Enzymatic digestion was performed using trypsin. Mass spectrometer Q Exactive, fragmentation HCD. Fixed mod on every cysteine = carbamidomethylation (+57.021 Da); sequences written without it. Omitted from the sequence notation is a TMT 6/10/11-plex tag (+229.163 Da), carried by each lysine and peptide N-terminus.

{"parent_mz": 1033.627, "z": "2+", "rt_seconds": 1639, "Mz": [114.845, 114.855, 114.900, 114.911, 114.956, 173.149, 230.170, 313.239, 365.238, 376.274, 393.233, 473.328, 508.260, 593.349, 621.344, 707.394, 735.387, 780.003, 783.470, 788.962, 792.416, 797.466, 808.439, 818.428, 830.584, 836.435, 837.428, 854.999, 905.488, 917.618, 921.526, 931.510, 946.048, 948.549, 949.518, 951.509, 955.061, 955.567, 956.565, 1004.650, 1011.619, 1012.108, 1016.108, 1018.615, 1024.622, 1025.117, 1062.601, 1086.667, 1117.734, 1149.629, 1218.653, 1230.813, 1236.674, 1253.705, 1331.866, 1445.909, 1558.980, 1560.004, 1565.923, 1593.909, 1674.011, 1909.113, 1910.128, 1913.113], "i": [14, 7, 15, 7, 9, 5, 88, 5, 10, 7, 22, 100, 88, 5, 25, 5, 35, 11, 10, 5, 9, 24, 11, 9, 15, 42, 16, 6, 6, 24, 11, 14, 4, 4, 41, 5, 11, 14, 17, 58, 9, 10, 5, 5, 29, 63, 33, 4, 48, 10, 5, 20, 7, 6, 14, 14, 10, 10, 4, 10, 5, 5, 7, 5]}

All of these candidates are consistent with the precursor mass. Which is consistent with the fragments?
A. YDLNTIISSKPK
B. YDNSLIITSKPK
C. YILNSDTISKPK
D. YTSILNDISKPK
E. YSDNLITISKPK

A (YDLNTIISSKPK).

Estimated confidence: 99%
Annotation:
m/z 230.17: tag ion
m/z 365.24: a1
m/z 376.27: y1
m/z 393.23: b1
m/z 473.33: y2
m/z 508.26: b2
m/z 593.35: a3
m/z 621.34: b3
m/z 707.39: a4
m/z 735.39: b4
m/z 780.00: y10^2+
m/z 797.47: b10^2+
m/z 808.44: a5
m/z 818.43: b5-H2O
m/z 830.58: y3
m/z 836.44: b5
m/z 917.62: y4
m/z 921.53: a6
m/z 931.51: b6-H2O
m/z 949.52: b6
m/z 1004.65: y5
m/z 1024.62: parent-H2O^2+
m/z 1025.12: parent-NH3^2+
m/z 1062.60: b7
m/z 1117.73: y6
m/z 1149.63: b8
m/z 1218.65: b9-H2O
m/z 1230.81: y7
m/z 1236.67: b9
m/z 1331.87: y8
m/z 1445.91: y9
m/z 1558.98: y10
m/z 1674.01: y11